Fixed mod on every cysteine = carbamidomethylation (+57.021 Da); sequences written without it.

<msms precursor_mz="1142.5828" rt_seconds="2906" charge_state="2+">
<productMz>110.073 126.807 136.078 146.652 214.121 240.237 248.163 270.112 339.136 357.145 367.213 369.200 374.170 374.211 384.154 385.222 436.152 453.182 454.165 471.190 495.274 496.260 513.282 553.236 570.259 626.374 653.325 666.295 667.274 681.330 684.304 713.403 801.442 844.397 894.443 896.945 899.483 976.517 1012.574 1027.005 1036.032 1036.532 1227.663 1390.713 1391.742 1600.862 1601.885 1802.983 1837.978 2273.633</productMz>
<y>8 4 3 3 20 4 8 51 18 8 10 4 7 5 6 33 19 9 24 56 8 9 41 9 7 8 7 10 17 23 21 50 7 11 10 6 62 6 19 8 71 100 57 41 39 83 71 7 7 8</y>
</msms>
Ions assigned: y2 +TK at 248.163 | y3 +H at 385.222 | y4 +Q at 513.282 | y5 +I at 626.374 | y6 +S at 713.403 | y7 +W at 899.483 | y8 +I at 1012.574 | y10 +SQ at 1227.663 | y11 +Y at 1390.713 | y13 +PI at 1600.862 | y18^2+ at 1036.032 | b2 +VN at 214.121 | b6 at 570.259 | b7 +N at 684.304 | b9 +PI at 894.443 | y3-H2O at 367.213 | y4-H2O at 495.274 | y4-NH3 at 496.260 | y18-H2O^2+ at 1027.005 | b6-NH3 at 553.236 | b7-H2O at 666.295 | b7-NH3 at 667.274 | int. PGD at 270.112 | int. PGDS at 357.145 | int. PIY at 374.211 | int. NPGD at 384.154 | int. PGDSN at 471.190 | imm(H) at 110.073 | imm(Y) at 136.078 | y18^2+ iso1 at 1036.532
Potential peptides:
#1 VNPGDSNPIYSQIWSIQHTK (prob. 0.99)
Modified residues: none
Chemical formula: C102H154N28O32
Calculated monoisotopic mass: 2283.1284 Da
Precursor mass error: +9.9 ppm
From protein: Fc receptor-like protein 3 (FCRL3, Q96P31)
Residues: 653-672
Taxon: Homo sapiens
Neutral mass: 2283.151 Da

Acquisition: Sample organism: Homo sapiens. The method of fragmentation was HCD.